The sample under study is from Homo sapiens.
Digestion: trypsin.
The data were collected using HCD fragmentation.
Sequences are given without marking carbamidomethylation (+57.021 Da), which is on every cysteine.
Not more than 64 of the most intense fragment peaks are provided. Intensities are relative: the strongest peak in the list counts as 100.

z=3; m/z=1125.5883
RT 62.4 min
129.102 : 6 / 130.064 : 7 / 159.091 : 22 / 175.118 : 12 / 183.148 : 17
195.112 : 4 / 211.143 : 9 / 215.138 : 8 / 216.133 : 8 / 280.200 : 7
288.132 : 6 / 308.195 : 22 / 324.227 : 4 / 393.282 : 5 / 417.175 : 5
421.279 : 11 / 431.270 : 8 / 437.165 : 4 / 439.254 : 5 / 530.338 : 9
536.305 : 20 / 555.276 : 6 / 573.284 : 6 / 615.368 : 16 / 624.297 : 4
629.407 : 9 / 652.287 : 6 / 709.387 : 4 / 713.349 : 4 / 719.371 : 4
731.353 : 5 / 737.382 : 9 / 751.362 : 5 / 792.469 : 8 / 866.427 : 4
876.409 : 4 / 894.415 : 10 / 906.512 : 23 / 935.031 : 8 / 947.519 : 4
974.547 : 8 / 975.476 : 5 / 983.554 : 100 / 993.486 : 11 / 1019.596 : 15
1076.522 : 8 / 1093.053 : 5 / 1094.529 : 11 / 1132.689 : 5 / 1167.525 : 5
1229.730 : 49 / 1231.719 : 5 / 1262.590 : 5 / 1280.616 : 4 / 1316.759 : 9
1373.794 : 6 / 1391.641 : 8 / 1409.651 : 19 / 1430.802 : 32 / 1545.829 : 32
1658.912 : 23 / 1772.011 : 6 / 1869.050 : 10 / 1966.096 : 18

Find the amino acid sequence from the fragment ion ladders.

Since the precursor at m/z 1125.5883 has charge 3+, its neutral mass is 3373.743 Da.

y series, read from the C-terminus, starting from water plus a proton (19.018):
y1 175.118: +156.100 = R
y3 431.270: +256.152 = a gap that could be K + Q
y4 530.338: +99.068 = V
y5 629.407: +99.069 = V
y6 792.469: +163.062 = Y
y7 906.512: +114.043 = N
y8 1019.596: +113.084 = L/I
y10 1229.730: +210.134 = a gap that could be L/I + P
y11 1316.759: +87.029 = S
y12 1373.794: +57.035 = G
y13 1430.802: +57.008 = G
y14 1545.829: +115.027 = D
y15 1658.912: +113.083 = L/I
y16 1772.011: +113.099 = L/I
y17 1869.050: +97.039 = P
y18 1966.096: +97.046 = P
Intact peptide (MH+) less the final y ion: 1408.65 = a gap, left open

Here is the b series, read from the N-terminus and starting from a proton (1.007):
b(n) 573.284: +572.277 = a gap, left open
b(n) 731.353: +158.069 = a gap that could be A + S, or G + T
b(n) 894.415: +163.062 = Y
b(n) 993.486: +99.071 = V
b(n) 1094.529: +101.043 = T
b(n) 1280.616: +186.087 = W
b(n) 1409.651: +129.035 = E

These singly charged ions give only part of the sequence: [572.277][158.069]YVTWEPPLLDGGS[210.134]LNYVV[256.152]R. L stands for leucine or isoleucine, which have the same mass.

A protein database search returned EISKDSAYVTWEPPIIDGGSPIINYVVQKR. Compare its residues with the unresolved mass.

572.277 = EISKD (calculated 572.281)
158.069 = SA (calculated 158.069)
210.134 = PI (calculated 210.137)
256.152 = QK (calculated 256.154)
Its calculated mass is 3373.756 Da, and the precursor gives 3373.743.

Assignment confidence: high, 99%
Fragment assignments: 175.118 (y1) | 431.270 (y3) | 530.338 (y4) | 629.407 (y5) | 792.469 (y6) | 906.512 (y7) | 1019.596 (y8) | 1229.730 (y10) | 615.368 (y10^2) | 1316.759 (y11) | 1373.794 (y12) | 1430.802 (y13) | 1545.829 (y14) | 1658.912 (y15) | 1772.011 (y16) | 1869.050 (y17) | 935.031 (y17^2) | 1966.096 (y18) | 983.554 (y18^2) | 573.284 (b5) | 731.353 (b7) | 894.415 (b8) | 993.486 (b9) | 1094.529 (b10) | 1280.616 (b11) | 1409.651 (b12) | 974.547 (y18-H2O^2) | 555.276 (b5-H2O) | 713.349 (b7-H2O) | 876.409 (b8-H2O) | 975.476 (b9-H2O) | 1076.522 (b10-H2O) | 1262.590 (b11-H2O) | 1391.641 (b12-H2O) | 215.138 (a2) | 183.148 (PI-CO internal) | 195.112 (PP internal) | 211.143 (PI internal) | 216.133 (SK internal) | 288.132 (TW internal) | 308.195 (PPI internal) | 324.227 (PII internal) | 417.175 (TWE internal) | 421.279 (PPII internal) | 437.165 (DSAY internal) | 439.254 (PIID internal) | 536.305 (PPIID internal) | 159.091 (imm(W))